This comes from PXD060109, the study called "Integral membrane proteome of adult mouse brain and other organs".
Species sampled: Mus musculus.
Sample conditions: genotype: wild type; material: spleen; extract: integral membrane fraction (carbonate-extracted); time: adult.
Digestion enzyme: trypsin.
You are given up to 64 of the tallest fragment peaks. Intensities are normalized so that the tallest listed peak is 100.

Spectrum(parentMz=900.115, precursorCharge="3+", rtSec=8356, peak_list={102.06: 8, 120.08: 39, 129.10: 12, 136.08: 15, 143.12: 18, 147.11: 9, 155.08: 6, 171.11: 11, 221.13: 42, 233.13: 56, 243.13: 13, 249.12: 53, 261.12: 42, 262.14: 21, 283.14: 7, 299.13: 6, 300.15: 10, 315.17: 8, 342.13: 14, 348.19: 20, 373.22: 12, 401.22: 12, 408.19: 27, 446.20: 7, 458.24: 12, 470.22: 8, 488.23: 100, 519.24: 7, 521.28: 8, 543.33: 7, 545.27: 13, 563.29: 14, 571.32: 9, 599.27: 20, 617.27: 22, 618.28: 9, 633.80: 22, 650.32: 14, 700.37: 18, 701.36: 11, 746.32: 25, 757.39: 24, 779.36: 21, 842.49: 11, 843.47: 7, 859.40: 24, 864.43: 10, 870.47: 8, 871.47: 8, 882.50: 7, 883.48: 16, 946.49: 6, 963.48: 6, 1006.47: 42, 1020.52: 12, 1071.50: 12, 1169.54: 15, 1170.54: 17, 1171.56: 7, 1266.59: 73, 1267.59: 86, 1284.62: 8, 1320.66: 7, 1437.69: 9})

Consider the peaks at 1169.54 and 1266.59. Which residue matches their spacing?
The peaks are 97.05 apart, matching proline (P) with residue mass 97.05.

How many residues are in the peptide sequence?
The peptide has 24 residues.

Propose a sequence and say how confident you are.
TFVSQPGFVGLEGLPYFLEEPEDK
ID confidence: 0.99
Alternative assignments: none in contention

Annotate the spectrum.
- 102.06: imm(E)
- 120.08: imm(F)
- 129.10: y(1)-H2O
- 136.08: imm(Y)
- 143.12: int(GL-CO)
- 147.11: y(1)
- 155.08: int(PG)
- 171.11: int(GL)
- 221.13: a(2)
- 233.13: int(PY-CO)
- 243.13: int(LE)
- 249.12: b(2)
- 261.12: int(PY)
- 262.14: y(2)
- 283.14: int(QPG)
- 300.15: int(GLE)
- 315.17: int(VSQ)
- 342.13: int(PED)
- 348.19: b(3)
- 401.22: int(PGFV)
- 408.19: int(PYF)
- 458.24: int(PGFVG)
- 470.22: y(4)-H2O
- 488.23: y(4)
- 521.28: int(LPYF)
- 545.27: b(5)-H2O
- 563.29: b(5)
- 571.32: int(PGFVGL)
- 599.27: y(5)-H2O
- 617.27: y(5)
- 633.80: y(10)(2+)
- 650.32: int(PYFLE)
- 746.32: y(6)
- 779.36: int(PYFLEE)
- 859.40: y(7)
- 864.43: b(8)
- 963.48: b(9)
- 1006.47: y(8)
- 1020.52: b(10)
- 1169.54: y(9)
- 1170.54: y(9) M+1
- 1266.59: y(10)
- 1267.59: y(10) M+1

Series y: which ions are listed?
y1, y2, y4, y5, y6, y7, y8, y9 and y10.

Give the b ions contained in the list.
b2, b3, b5, b8, b9 and b10.

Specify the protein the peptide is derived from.
Tyrosine-protein kinase receptor UFO (Axl, Q00993), residues 119 to 142.